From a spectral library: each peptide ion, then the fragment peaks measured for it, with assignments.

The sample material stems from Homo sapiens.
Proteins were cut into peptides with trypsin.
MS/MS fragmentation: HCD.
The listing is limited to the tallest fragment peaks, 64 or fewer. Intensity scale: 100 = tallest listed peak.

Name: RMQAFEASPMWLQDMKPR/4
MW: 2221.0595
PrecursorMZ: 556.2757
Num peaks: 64
120.0818 72 immonium F
129.1033 7
153.1032 28
157.0980 5 int. SP-CO
159.0927 18 immonium W
175.1204 8 y1
185.0921 4 int. SP
201.0888 4 int. EA
201.1065 30 int. PM-CO
229.1019 28 int. PM
244.1275 7 b4++
255.1484 8 y2-NH3
266.1585 10 y4++
272.1740 48 y2
277.1209 10 int. FE
288.1505 7 b2
290.1343 9 int. MW-CO
298.1234 8
300.1718 6 int. WL
317.6618 7 b5++
318.1297 8 int. MW
379.1904 7 y6-NH3++
382.1847 5 b6++
387.7027 5 y6++
388.2111 8 a3
400.2692 13 y3
415.1823 21 int. PMW
416.2117 27 b3
434.5581 27 y10+++
444.2436 14 y7++
459.2523 41 a4
470.2211 8 b4-NH3
487.2472 100 b4
528.2644 8 int. PMWL
528.7719 12 y8-NH3++
531.3103 46 y4
537.2852 53 y8++
602.8063 28 y9++
606.3228 21 a5
617.2917 5 b5-NH3
634.3165 54 b5
646.3368 32 y5
651.3322 84 y10++
694.8487 24 y11++
721.3605 5 y12-H2O++
730.3708 11 y12++
735.3664 17 a6
746.3394 3 b6-NH3
757.3717 7 y6-NH3
763.3587 91 b6
771.3517 5 int. PMWLQD
774.3969 59 y6
785.8802 6 y13-H2O++
794.8864 5 y13++
806.4131 9
834.3980 39 b7
887.4789 60 y7
893.4371 12 a8
903.4206 6 b8-H2O
921.4349 13 b8
1056.5425 5 y8-NH3
1073.5630 53 y8
1204.5999 13 y9
1301.6570 5 y10
Conf.: 0.99

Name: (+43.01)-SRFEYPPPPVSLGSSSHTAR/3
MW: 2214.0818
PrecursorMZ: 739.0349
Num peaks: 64
120.0807 4 immonium F
129.1024 16
136.0759 14 immonium Y
147.1131 4
166.0613 2
175.1192 8 y1
223.0827 4
242.1865 3
252.1706 4
270.1816 3
335.1501 8
341.2186 5
363.6641 8 b5++
381.2124 2 int. PPVS
391.2336 3 int. PPPV
401.6938 2 y8++
412.1905 35 b6++
417.2168 8
436.1970 4
440.2136 4
460.7168 11 b7++
484.2902 4
501.7516 2 y10++
509.2418 2 b8++
551.2242 2
563.2574 28 b4
571.2935 4 y5
621.3488 5
648.3401 6 y13++
658.3289 4 y6
661.3239 4
696.8649 4 y14++
698.3256 4 a5
705.8784 3
706.3802 5
706.8812 20
708.3114 4 b5-H2O
721.3274 5
726.3212 100 b5
745.3585 7 y7
759.4033 3
760.4053 4
776.3553 3
802.3806 27 y8
823.3732 6 b6
833.4271 8
868.3997 2
915.4640 9 y9
920.4289 4 b7
925.4197 6
946.5137 2
966.4301 6
984.4822 2 y10-H2O
1000.5311 3
1002.4968 25 y10
1040.4464 4
1079.5110 5
1101.5660 7 y11
1141.4934 8
1180.6068 2 y12-H2O
1198.6182 28 y12
1282.6218 2 b11-H2O
1295.6698 17 y13
1392.7262 4 y14
Conf.: 0.99

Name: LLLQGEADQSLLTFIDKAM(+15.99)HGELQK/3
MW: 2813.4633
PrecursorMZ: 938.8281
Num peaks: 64
120.0808 10 immonium F
129.1024 20 y1-H2O
131.1181 14
147.1128 7 y1
175.1189 6
199.1807 92 a2
225.1237 8
227.1757 100 b2
242.1502 34 int. LQ
244.0925 7 int. DQ
255.1452 7
258.1447 10 y2-NH3
298.1033 11
299.1712 8 int. LQG
305.1258 11
315.1298 12 int. QGE
340.2596 12 b3
355.2340 7 int. LLQ
357.2857 7
369.1404 7
388.2553 10 y3
426.1985 9
483.1843 7
484.1675 13
501.1945 8
515.2463 7
574.3201 17 y5
711.3760 17 y6
767.3907 13 y13++
794.4142 7 y7-CH4SO
814.3956 8
819.7382 8
865.4530 11 y8-CH4SO
923.9924 11 y16++
929.4547 17 y8
929.9681 8
979.5078 8 y17-NH3++
988.0178 12 y17++
993.5465 10 y9-CH4SO
1045.5381 12 y18++
1049.0465 8 y19-CH4SO++
1050.5232 10
1057.5511 14 y9
1081.0533 11 y19++
1108.5740 14 y10-CH4SO
1113.5745 6
1142.0829 21 y21-CH4SO++
1163.5989 8
1165.0747 7 y21-H2O++
1172.5714 19 y10
1174.0839 26 y21++
1197.6115 12
1198.0946 7
1221.6521 15 y11-CH4SO
1229.5988 13 y22-NH3++
1238.1135 8 y22++
1285.6595 20 y11
1368.7201 15 y12-CH4SO
1432.7258 16 y12
1469.7777 22 y13-CH4SO
1533.7716 30 y13
1582.8583 17 y14-CH4SO
1646.8640 15 y14
1695.9332 7 y15-CH4SO
Conf.: 0.99